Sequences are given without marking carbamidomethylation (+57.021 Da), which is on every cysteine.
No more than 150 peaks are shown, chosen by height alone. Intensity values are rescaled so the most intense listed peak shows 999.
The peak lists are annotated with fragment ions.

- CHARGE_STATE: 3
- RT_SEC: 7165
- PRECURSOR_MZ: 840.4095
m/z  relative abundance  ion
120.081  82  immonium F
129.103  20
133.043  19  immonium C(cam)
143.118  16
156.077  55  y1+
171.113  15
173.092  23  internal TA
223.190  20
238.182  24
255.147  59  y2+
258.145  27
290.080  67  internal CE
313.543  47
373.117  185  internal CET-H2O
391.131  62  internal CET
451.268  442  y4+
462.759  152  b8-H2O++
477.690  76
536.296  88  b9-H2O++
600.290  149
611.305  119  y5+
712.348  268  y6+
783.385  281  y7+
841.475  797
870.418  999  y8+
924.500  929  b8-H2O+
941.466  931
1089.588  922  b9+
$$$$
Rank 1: KIEDELITFVCETASATCPVVH
How sure: strong
Close rivals: none
Modifications: only the fixed ones
Formula: C109H175N27O37S2
Explained intensity: 69%
Bond coverage: 8 of 21
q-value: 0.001
Stretches of unproven order: K1-F9, V10-A14, P19-V20

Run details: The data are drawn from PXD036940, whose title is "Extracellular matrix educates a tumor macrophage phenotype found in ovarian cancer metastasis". Species sampled: Homo sapiens. Sample conditions: clinical group: ovarian cancer metastasis; extract: ECM enrichment, urea solubilization, trypsin digest. Cleaved with trypsin. The measurements were made on Q Exactive.